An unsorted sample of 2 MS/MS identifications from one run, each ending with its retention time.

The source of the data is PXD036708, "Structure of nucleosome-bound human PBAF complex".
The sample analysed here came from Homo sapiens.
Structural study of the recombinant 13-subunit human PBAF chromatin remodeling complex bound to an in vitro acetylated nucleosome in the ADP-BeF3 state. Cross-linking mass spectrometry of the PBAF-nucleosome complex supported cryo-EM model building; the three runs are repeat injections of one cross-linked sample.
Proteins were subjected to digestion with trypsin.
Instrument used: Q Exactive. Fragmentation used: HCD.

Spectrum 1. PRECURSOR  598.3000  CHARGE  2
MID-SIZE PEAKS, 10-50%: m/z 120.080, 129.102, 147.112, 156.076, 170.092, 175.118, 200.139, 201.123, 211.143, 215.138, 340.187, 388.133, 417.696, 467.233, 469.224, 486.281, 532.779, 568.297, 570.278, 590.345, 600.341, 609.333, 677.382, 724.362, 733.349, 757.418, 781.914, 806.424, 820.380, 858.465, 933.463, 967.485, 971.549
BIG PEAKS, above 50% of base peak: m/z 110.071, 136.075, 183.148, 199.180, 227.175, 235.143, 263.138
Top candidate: VYISYLDSVH, secure
Peak labels: y1 (156.076), y6 (733.349), y7 (820.380), y8 (933.463), y8^2+ (467.233), b2 (263.138), a2 (235.143), imm H (110.071), imm Y (136.075)
Retention time: 63.9 min

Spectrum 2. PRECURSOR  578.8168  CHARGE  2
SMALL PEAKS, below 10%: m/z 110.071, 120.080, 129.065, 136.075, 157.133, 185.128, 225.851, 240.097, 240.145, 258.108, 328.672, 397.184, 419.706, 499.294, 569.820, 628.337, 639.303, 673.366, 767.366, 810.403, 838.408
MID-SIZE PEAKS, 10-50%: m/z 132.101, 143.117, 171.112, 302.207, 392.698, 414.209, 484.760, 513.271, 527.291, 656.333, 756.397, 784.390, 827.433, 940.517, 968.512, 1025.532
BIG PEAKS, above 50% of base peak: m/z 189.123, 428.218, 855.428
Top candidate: RQELEQALGI, secure
Peak labels: y1 (132.101), y2 (189.123), y3 (302.207), b3 (414.209), b4 (527.291), b5 (656.333), b5^2+ (328.672), b6 (784.390), b6^2+ (392.698), b7 (855.428), b7^2+ (428.218), b8 (968.512), b8^2+ (484.760), b9 (1025.532), b9^2+ (513.271), y2-18 (171.112), b3-17 (397.184), b5-17 (639.303), b6-17 (767.366), b7-17 (838.408), b7-17^2+ (419.706), a4 (499.294), a5 (628.337), a6 (756.397), a7 (827.433), a8 (940.517), AL-28 internal (157.133), AL internal (185.128), QE-18 internal (240.097), QE internal (258.108)
Retention time: 57.6 min